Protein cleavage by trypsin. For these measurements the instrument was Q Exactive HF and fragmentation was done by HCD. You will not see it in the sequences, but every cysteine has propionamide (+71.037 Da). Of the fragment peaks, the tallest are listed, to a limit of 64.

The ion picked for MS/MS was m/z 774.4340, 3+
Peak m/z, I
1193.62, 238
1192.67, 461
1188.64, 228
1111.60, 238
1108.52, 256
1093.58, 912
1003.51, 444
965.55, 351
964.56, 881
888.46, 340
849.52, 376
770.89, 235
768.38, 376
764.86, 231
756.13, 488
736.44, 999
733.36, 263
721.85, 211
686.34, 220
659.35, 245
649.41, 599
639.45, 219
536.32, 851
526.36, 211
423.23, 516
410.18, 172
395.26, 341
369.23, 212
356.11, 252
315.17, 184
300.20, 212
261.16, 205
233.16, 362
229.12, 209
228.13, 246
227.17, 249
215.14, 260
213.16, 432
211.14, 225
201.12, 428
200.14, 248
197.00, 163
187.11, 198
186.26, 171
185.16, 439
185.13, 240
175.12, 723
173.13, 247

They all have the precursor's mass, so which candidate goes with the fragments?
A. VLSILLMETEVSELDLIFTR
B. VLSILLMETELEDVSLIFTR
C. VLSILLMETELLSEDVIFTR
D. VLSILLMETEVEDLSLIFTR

D, i.e. VLSILLMETEVEDLSLIFTR.

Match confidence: very strong
Ion assignments:
175.12 y_1
423.23 y_3
536.32 y_4
649.41 y_5
736.44 y_6
849.52 y_7
964.56 y_8
1093.58 y_9
1192.67 y_10
1111.60 y_19(2+)
213.16 b_2
300.20 b_3
526.36 b_5
639.45 b_6
395.26 b_4-18
185.16 a_2
173.13 internal-LS-28
201.12 internal-LS
227.17 internal-IL
229.12 internal-EV
233.16 internal-IF-28
261.16 internal-IF